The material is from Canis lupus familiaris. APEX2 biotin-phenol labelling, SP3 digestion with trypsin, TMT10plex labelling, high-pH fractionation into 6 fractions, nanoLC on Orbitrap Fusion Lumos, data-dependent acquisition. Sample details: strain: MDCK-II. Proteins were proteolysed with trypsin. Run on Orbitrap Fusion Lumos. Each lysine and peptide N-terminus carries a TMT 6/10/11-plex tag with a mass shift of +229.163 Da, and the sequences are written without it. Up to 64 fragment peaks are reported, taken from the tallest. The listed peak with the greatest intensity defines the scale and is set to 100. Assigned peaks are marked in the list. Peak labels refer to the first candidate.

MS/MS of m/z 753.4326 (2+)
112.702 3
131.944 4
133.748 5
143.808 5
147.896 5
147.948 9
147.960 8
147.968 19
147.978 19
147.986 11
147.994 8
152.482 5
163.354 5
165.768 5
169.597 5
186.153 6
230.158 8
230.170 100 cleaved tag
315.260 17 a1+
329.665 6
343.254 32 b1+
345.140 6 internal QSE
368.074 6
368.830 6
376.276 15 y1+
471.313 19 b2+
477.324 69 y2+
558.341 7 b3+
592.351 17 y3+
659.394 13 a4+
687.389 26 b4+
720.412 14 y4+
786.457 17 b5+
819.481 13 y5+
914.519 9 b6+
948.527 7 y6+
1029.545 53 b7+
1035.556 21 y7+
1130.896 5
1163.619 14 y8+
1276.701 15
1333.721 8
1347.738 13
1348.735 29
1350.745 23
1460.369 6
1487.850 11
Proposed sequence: LQSEVQDTK
Confidence in the match: very high, 99%
Mods: only the fixed ones | Elemental formula: C59[13C]8H114N14[15N]2O22 | Monoisotopic mass: 1504.8503 Da | Explained intensity: 65% | Cleavages seen: 8 of 8 | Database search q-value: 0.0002 | Neutral mass: 1504.851 Da